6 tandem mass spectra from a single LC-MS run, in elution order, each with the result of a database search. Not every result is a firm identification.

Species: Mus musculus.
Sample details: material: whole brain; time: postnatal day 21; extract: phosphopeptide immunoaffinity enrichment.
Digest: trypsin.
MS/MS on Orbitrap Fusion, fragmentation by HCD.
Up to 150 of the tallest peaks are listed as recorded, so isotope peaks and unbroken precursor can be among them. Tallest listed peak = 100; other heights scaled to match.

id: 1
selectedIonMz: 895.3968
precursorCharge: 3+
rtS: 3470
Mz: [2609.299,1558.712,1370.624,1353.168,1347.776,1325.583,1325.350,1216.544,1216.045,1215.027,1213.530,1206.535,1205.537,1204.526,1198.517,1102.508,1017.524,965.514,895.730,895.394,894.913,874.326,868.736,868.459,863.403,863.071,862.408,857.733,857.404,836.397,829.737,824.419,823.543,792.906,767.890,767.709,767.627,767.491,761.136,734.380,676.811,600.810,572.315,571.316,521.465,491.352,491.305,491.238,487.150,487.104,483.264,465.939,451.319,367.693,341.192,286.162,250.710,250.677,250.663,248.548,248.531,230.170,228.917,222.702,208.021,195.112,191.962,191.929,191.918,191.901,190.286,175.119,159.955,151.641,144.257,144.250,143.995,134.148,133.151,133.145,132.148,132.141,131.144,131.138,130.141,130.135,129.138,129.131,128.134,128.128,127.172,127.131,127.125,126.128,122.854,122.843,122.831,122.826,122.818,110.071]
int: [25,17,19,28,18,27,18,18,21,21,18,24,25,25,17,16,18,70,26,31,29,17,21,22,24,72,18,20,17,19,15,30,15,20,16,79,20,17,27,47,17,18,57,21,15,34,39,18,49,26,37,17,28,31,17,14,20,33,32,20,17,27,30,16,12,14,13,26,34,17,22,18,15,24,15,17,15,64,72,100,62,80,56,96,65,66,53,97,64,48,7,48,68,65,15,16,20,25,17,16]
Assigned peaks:
m/z 175.119: y1 +R
m/z 572.315: y6
m/z 868.459: y9 +PAQ
m/z 965.514: y10 +P
m/z 483.264: y10^2+
m/z 571.316: b2 +[+304.2071]-EH
m/z 286.162: b2^2+
m/z 734.380: b3 +Y
m/z 367.693: b3^2+
m/z 1017.524: b6 +PVS
m/z 110.071: imm. H
m/z 126.128: reporter ion
m/z 127.125: reporter ion
m/z 127.131: reporter ion
m/z 128.128: reporter ion
m/z 128.134: reporter ion
m/z 129.131: reporter ion
m/z 129.138: reporter ion
m/z 130.135: reporter ion
m/z 130.141: reporter ion
m/z 131.138: reporter ion
m/z 131.144: reporter ion
m/z 132.141: reporter ion
m/z 132.148: reporter ion
m/z 133.145: reporter ion
m/z 133.151: reporter ion
m/z 134.148: reporter ion
Rank 1: [+304.2071]-EHYPVSS[+79.9663]PSSPS[+79.9663]PPAQPGGVSR
Probability correct: 30%
Lower-ranked matches: [+304.2071]-EHYPVSS[+79.9663]PSS[+79.9663]PSPPAQPGGVSR (confidence 20%); [+304.2071]-EHYPVSSPSS[+79.9663]PS[+79.9663]PPAQPGGVSR (confidence 15%); [+304.2071]-EHYPVSS[+79.9663]PS[+79.9663]SPSPPAQPGGVSR (confidence 5%); none of these (confidence 30%)

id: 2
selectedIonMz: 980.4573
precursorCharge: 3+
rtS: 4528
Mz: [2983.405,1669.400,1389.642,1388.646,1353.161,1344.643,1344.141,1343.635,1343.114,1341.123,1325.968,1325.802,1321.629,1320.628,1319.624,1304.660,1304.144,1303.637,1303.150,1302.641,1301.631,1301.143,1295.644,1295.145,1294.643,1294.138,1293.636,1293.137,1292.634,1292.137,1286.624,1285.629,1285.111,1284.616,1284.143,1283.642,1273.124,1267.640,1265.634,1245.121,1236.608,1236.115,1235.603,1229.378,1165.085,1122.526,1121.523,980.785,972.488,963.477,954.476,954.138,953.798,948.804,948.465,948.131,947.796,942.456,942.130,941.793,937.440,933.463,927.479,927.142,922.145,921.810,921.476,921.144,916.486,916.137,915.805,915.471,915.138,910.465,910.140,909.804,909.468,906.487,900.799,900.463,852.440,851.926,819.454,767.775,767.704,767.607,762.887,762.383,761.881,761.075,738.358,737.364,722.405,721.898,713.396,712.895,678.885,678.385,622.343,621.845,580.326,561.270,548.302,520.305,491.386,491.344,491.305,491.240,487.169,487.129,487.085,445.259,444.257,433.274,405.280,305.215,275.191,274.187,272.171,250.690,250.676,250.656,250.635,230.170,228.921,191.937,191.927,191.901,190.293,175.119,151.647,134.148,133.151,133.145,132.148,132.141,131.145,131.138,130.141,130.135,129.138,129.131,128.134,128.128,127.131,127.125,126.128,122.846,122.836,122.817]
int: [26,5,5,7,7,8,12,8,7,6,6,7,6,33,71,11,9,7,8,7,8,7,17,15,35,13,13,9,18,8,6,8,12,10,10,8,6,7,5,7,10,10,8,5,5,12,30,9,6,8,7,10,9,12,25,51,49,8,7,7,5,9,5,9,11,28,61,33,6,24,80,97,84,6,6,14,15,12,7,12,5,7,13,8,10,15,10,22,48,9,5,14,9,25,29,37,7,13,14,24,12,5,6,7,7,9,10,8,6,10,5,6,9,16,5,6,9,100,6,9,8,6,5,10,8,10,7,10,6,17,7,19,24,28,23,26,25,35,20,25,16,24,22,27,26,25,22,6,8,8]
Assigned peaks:
m/z 175.119: y1 +R
m/z 274.187: y2 +V
m/z 737.364: y6
m/z 937.440: y8 +AE
m/z 1121.523: y10 +PS
m/z 561.270: y10^2+
m/z 1319.624: y12 +PT
m/z 433.274: b1 +[+304.2071]-Q
m/z 520.305: b2 +S
m/z 819.454: b5 +LGE
m/z 906.487: b6 +S
m/z 580.326: b8^2+ +PR
m/z 1388.646: y13-98
m/z 621.845: b9-98^2+
m/z 678.385: b10-98^2+
m/z 761.881: b11-98^2+
m/z 909.468: b14-98^2+
m/z 405.280: a1
m/z 947.796: precursor-98^3+
m/z 305.215: intact tag
m/z 126.128: reporter ion
m/z 127.125: reporter ion
m/z 127.131: reporter ion
m/z 128.128: reporter ion
m/z 128.134: reporter ion
m/z 129.131: reporter ion
m/z 129.138: reporter ion
m/z 130.135: reporter ion
m/z 130.141: reporter ion
m/z 131.138: reporter ion
m/z 131.145: reporter ion
m/z 132.141: reporter ion
m/z 132.148: reporter ion
m/z 133.145: reporter ion
m/z 133.151: reporter ion
m/z 134.148: reporter ion
m/z 275.191: y2 isotope
m/z 622.343: b9-98^2+ isotope
m/z 678.885: b10-98^2+ isotope
m/z 762.383: b11-98^2+ isotope
m/z 762.887: b11-98^2+ 2nd isotope
m/z 948.131: precursor-98^3+ isotope
m/z 948.465: precursor-98^3+ 2nd isotope
m/z 948.804: precursor-98^3+ 3rd isotope
m/z 1122.526: y10 isotope
m/z 1320.628: y12 isotope
m/z 1321.629: y12 2nd isotope
m/z 1389.642: y13-98 isotope
Rank 1: [+304.2071]-QSLGESPRT[+79.9663]LS[+79.9663]PTPSAEGYQDVR
Probability correct: 98%
Lower-ranked matches: none in contention
Order taken from the database: L3-E5, P7-R8, T9-S11, P12-T13, P14-S15, A16-E17, G18-D21

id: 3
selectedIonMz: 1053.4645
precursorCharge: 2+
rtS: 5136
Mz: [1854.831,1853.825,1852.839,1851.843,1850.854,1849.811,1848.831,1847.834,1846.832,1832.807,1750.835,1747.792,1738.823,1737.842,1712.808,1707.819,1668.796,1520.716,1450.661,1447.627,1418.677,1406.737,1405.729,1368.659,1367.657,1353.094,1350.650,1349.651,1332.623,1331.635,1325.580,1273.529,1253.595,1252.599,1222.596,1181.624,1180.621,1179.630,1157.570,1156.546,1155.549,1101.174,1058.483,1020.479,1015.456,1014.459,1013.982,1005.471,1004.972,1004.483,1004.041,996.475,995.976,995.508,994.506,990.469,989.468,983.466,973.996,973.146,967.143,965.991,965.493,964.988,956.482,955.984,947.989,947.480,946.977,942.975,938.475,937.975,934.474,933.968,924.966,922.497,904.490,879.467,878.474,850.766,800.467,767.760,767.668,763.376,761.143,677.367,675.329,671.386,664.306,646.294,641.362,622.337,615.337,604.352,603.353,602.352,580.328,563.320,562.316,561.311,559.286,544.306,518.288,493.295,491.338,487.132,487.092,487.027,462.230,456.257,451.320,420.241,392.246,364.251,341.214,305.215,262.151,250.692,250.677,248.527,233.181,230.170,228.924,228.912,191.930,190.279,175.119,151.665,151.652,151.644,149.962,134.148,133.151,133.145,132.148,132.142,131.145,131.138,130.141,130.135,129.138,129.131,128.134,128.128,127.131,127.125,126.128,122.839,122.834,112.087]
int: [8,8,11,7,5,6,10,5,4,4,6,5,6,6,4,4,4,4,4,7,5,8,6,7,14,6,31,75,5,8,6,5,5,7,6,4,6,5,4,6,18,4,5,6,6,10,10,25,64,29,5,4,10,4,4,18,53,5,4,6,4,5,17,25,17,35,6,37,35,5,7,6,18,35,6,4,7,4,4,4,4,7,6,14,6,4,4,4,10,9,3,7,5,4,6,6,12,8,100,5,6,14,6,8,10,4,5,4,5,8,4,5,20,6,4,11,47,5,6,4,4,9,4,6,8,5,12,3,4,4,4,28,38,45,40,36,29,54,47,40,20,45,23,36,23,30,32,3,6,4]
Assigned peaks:
m/z 175.119: y1 +R
m/z 262.151: y2 +S
m/z 392.246: b1 +[+304.2071]-S
m/z 493.295: b2 +T
m/z 622.337: b3 +E
m/z 879.467: b6 +LGS
m/z 994.506: b7 +D
m/z 1157.570: b8 +Y
m/z 559.286: y5-98
m/z 1014.459: y8-98
m/z 1273.529: y11-98
m/z 364.251: a1
m/z 1004.483: precursor-98^2+
m/z 112.087: imm. R-17
m/z 305.215: intact tag
m/z 126.128: reporter ion
m/z 127.125: reporter ion
m/z 127.131: reporter ion
m/z 128.128: reporter ion
m/z 128.134: reporter ion
m/z 129.131: reporter ion
m/z 129.138: reporter ion
m/z 130.135: reporter ion
m/z 130.141: reporter ion
m/z 131.138: reporter ion
m/z 131.145: reporter ion
m/z 132.142: reporter ion
m/z 132.148: reporter ion
m/z 133.145: reporter ion
m/z 133.151: reporter ion
m/z 134.148: reporter ion
m/z 995.508: b7 isotope
m/z 1015.456: y8-98 isotope
Rank 1: [+304.2071]-STELGSDYYELS[+79.9663]DSR
Probability correct: 90%
Lower-ranked matches: none in contention
Order taken from the database: L4-S6, Y9-D13

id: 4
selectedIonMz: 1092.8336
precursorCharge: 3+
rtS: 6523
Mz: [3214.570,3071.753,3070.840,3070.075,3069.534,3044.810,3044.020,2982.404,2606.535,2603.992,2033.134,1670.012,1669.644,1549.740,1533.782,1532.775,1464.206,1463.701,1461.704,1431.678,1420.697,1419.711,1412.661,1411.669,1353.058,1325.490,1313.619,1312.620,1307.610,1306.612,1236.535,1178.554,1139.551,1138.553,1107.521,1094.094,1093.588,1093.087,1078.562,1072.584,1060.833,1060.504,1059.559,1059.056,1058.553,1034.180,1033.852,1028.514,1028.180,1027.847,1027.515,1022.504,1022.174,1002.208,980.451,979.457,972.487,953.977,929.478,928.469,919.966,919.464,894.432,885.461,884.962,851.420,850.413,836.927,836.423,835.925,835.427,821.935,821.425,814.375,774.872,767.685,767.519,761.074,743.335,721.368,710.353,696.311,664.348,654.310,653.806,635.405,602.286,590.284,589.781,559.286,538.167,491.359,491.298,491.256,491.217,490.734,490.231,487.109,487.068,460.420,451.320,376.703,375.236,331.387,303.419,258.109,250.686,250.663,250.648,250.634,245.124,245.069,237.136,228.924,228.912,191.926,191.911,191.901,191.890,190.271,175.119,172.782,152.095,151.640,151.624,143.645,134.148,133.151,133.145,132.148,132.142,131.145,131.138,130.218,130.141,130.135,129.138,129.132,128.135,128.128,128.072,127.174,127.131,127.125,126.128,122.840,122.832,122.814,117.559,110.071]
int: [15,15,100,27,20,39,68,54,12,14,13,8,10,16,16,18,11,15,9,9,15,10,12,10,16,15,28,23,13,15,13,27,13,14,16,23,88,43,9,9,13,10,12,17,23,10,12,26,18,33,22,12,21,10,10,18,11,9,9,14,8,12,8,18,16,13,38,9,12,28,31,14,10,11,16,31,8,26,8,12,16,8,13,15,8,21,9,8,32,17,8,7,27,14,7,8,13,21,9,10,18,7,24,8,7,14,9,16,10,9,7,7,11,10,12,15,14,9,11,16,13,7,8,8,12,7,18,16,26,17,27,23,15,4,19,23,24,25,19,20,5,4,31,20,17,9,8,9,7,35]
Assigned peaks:
m/z 175.119: y1 +R
m/z 375.236: y3 +LS
m/z 664.348: b3 +[+304.2071]-ETE
m/z 721.368: b4 +G
m/z 850.413: b5 +E
m/z 979.457: b6 +E
m/z 1107.521: b7 +Q
m/z 1178.554: b8 +A
m/z 1306.612: b9 +Q
m/z 1419.711: b10 +L
m/z 1532.775: b11 +L
m/z 835.427: b12^2+ +H
m/z 884.962: b13^2+ +V
m/z 928.469: b14^2+ +S
m/z 245.124: y2-17
m/z 559.286: y5-98
m/z 1236.535: y11-98
m/z 919.464: b14-18^2+
m/z 110.071: imm. H
m/z 126.128: reporter ion
m/z 127.125: reporter ion
m/z 127.131: reporter ion
m/z 128.128: reporter ion
m/z 128.135: reporter ion
m/z 129.132: reporter ion
m/z 129.138: reporter ion
m/z 130.135: reporter ion
m/z 130.141: reporter ion
m/z 131.138: reporter ion
m/z 131.145: reporter ion
m/z 132.142: reporter ion
m/z 132.148: reporter ion
m/z 133.145: reporter ion
m/z 133.151: reporter ion
m/z 134.148: reporter ion
m/z 835.925: b12^2+ isotope
m/z 836.423: b12^2+ 2nd isotope
m/z 836.927: b12^2+ 3rd isotope
m/z 851.420: b5 isotope
m/z 885.461: b13^2+ isotope
m/z 919.966: b14-18^2+ isotope
m/z 1307.610: b9 isotope
m/z 1533.782: b11 isotope
Rank 1: [+304.2071]-ETEGEEQAQLLHVSSPNLAS[+79.9663]DS[+79.9663]DLSR
Probability correct: 80%
Lower-ranked matches: [+304.2071]-ETEGEEQAQLLHVSS[+79.9663]PNLASDS[+79.9663]DLSR (confidence 10%); [+304.2071]-ETEGEEQAQLLHVS[+79.9663]SPNLASDS[+79.9663]DLSR (confidence 5%)

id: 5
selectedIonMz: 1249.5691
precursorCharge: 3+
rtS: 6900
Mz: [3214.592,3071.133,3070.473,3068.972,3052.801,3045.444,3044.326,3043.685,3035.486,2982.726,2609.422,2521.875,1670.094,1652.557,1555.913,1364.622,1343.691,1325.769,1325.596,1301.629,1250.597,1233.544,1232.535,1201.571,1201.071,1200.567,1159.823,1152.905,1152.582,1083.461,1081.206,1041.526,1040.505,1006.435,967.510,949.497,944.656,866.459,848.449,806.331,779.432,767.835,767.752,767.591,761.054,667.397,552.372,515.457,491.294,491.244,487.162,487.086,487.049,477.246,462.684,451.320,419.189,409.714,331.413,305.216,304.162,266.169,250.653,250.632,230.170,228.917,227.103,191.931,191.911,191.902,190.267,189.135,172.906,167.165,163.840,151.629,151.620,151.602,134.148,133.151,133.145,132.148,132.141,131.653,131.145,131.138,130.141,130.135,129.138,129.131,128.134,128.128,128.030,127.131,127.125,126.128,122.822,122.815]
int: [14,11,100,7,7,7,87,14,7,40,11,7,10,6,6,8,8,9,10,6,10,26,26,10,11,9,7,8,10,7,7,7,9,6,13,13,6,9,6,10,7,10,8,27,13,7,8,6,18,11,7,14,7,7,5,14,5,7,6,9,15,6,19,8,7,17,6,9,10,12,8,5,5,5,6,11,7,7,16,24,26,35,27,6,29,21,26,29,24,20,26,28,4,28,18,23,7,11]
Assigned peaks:
m/z 304.162: y2 +ER
m/z 419.189: y3 +D
m/z 806.331: y7
m/z 1006.435: y9 +SI
m/z 1232.535: y11 +PE
m/z 779.432: b4
m/z 866.459: b5 +S
m/z 967.510: b6 +T
m/z 848.449: b5-18
m/z 949.497: b6-18
m/z 305.216: intact tag
m/z 126.128: reporter ion
m/z 127.125: reporter ion
m/z 127.131: reporter ion
m/z 128.128: reporter ion
m/z 128.134: reporter ion
m/z 129.131: reporter ion
m/z 129.138: reporter ion
m/z 130.135: reporter ion
m/z 130.141: reporter ion
m/z 131.138: reporter ion
m/z 131.145: reporter ion
m/z 132.141: reporter ion
m/z 132.148: reporter ion
m/z 133.145: reporter ion
m/z 133.151: reporter ion
m/z 134.148: reporter ion
m/z 1233.544: y11 isotope
Rank 1: [+304.2071]-MELTSTPSQESAGGDLQS[+79.9663]PLTPESINGTDDER
Probability correct: 30%
Lower-ranked matches: [+304.2071]-MELTSTPSQESAGGDLQSPLT[+79.9663]PESINGTDDER (confidence 25%); [+304.2071]-MELTSTPS[+79.9663]QESAGGDLQSPLTPESINGTDDER (confidence 20%); [+304.2071]-MELTSTPSQES[+79.9663]AGGDLQSPLTPESINGTDDER (confidence 15%)

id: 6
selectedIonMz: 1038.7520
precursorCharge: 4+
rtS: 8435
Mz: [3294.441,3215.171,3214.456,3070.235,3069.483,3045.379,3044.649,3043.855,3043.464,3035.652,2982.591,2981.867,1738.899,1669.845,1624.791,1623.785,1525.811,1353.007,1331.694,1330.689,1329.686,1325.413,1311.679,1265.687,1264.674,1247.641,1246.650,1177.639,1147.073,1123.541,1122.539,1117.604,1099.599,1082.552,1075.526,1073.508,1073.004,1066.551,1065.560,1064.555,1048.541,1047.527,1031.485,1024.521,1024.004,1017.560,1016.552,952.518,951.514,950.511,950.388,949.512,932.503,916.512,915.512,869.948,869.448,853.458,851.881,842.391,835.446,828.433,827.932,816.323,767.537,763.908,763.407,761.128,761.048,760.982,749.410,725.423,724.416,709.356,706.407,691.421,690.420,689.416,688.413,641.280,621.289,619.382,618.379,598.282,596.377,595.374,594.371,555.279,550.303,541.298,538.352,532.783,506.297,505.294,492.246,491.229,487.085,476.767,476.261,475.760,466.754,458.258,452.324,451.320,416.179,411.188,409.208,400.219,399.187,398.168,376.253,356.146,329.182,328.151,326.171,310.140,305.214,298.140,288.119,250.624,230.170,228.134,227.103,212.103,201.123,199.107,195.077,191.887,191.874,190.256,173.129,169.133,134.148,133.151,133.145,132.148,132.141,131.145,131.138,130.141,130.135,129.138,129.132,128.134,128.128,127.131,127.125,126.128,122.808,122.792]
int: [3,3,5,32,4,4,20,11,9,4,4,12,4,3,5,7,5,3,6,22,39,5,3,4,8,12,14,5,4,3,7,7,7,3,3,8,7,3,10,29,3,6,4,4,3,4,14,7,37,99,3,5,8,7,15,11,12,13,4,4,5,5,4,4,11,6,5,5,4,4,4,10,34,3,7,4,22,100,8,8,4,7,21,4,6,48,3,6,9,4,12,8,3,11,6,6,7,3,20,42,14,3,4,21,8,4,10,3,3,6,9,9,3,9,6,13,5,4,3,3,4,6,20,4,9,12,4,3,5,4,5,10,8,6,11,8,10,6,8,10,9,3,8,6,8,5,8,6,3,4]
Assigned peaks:
m/z 451.320: y1 +K[+304.2071]
m/z 538.352: y2 +S
m/z 595.374: y3 +G
m/z 724.416: y4 +E
m/z 853.458: y5 +E
m/z 950.511: y6 +P
m/z 475.760: y6^2+
m/z 1064.555: y7 +N
m/z 532.783: y7^2+
m/z 1177.639: y8 +L
m/z 1264.674: y9 +S
m/z 376.253: b1 +[+304.2071]-A
m/z 505.294: b2 +E
m/z 618.379: b3 +L
m/z 689.416: b4 +A
m/z 915.512: b6 +PE
m/z 1016.552: b7 +T
m/z 1117.604: b8 +T
m/z 1246.650: b9 +E
m/z 1623.785: b12 +T[+79.9663]PV
m/z 706.407: y4-18
m/z 835.446: y5-18
m/z 932.503: y6-18
m/z 466.754: y6-18^2+
m/z 1047.527: y7-17
m/z 1099.599: b8-18
m/z 1329.686: b10-98
m/z 1525.811: b12-98
m/z 173.129: internal TV-28
m/z 199.107: internal PE-28
m/z 201.123: internal TV
m/z 212.103: internal NP
m/z 227.103: internal PE
m/z 228.134: internal VQ
m/z 288.119: internal ATD
m/z 298.140: internal APE
m/z 310.140: internal PET-18
m/z 326.171: internal PVE
m/z 328.151: internal PET
m/z 329.182: internal TVQ
m/z 356.146: internal PEE
m/z 399.187: internal APET
m/z 400.219: internal TVQA
m/z 416.179: internal QATD
m/z 555.279: internal PETVQ
m/z 305.214: intact tag
m/z 126.128: reporter ion
m/z 127.125: reporter ion
m/z 127.131: reporter ion
m/z 128.128: reporter ion
m/z 128.134: reporter ion
m/z 129.132: reporter ion
m/z 129.138: reporter ion
m/z 130.135: reporter ion
m/z 130.141: reporter ion
m/z 131.138: reporter ion
m/z 131.145: reporter ion
m/z 132.141: reporter ion
m/z 132.148: reporter ion
m/z 133.145: reporter ion
m/z 133.151: reporter ion
m/z 134.148: reporter ion
m/z 452.324: y1 isotope
m/z 476.261: y6^2+ isotope
m/z 476.767: y6^2+ 2nd isotope
m/z 506.297: b2 isotope
m/z 596.377: y3 isotope
m/z 619.382: b3 isotope
m/z 690.420: b4 isotope
m/z 691.421: b4 2nd isotope
m/z 725.423: y4 isotope
m/z 916.512: b6 isotope
m/z 951.514: y6 isotope
m/z 952.518: y6 2nd isotope
m/z 1017.560: b7 isotope
m/z 1065.560: y7 isotope
m/z 1265.687: y9 isotope
m/z 1330.689: b10-98 isotope
m/z 1331.694: b10-98 2nd isotope
m/z 1624.791: b12 isotope
Rank 1: [+304.2071]-AELAPETTET[+79.9663]PVET[+79.9663]PETVQATDLSLNPEEGSK[+304.2071]
Probability correct: 85%
Lower-ranked matches: [+304.2071]-AELAPETTET[+79.9663]PVETPET[+79.9663]VQATDLSLNPEEGSK[+304.2071] (confidence 5%); [+304.2071]-AELAPETTET[+79.9663]PVETPETVQAT[+79.9663]DLSLNPEEGSK[+304.2071] (confidence 5%)
Order taken from the database: P5-E6, T10-V12, E13-L23